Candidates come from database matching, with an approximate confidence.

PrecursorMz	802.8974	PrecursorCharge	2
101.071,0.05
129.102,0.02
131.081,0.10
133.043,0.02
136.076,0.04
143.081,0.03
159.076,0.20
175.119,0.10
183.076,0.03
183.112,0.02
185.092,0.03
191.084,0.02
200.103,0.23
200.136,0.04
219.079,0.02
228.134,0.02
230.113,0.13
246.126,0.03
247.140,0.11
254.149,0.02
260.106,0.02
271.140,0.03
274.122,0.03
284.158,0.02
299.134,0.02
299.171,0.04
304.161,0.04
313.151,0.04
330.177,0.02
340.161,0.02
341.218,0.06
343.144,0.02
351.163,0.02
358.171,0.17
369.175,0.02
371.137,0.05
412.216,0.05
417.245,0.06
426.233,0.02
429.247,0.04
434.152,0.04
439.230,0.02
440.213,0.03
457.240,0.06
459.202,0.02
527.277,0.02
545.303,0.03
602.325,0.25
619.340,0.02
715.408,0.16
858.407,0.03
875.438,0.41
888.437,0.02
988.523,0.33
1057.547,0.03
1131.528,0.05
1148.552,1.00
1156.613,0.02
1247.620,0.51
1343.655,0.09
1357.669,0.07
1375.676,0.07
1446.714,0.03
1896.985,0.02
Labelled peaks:
175.12 y1
304.16 y2
417.25 y3
545.30 y4
602.33 y5
715.41 y6
875.44 y7
988.52 y8
1148.55 y9
1247.62 y10
1375.68 y11
1446.71 y12
159.08 b2
230.11 b3
358.17 b4
457.24 b5
858.41 y7-NH3
1131.53 y9-NH3
1357.67 y11-H2O
340.16 b4-H2O
439.23 b5-H2O
440.21 b5-NH3
131.08 a2
330.18 a4
429.25 a5
143.08 internal AA
200.10 internal AQ
228.13 internal QV
246.13 internal C(cam)L-CO
260.11 internal VC(cam)
271.14 internal AAQ
274.12 internal C(cam)L
299.17 internal AQV
434.15 internal C(cam)LC(cam)
459.20 internal AQVC(cam)
101.07 Q immonium
133.04 C(cam) immonium
Shortlist:
* SAAQVC(cam)LC(cam)LGQLER (0.99)
Chemical formula: C65H113N21O22S2
Cleavages seen: 12 of 13
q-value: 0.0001
Neutral mass: 1603.780 Da

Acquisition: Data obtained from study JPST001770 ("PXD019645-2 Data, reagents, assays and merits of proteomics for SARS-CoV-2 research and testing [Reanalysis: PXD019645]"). Protease: trypsin. Spectra from Orbitrap Fusion Lumos.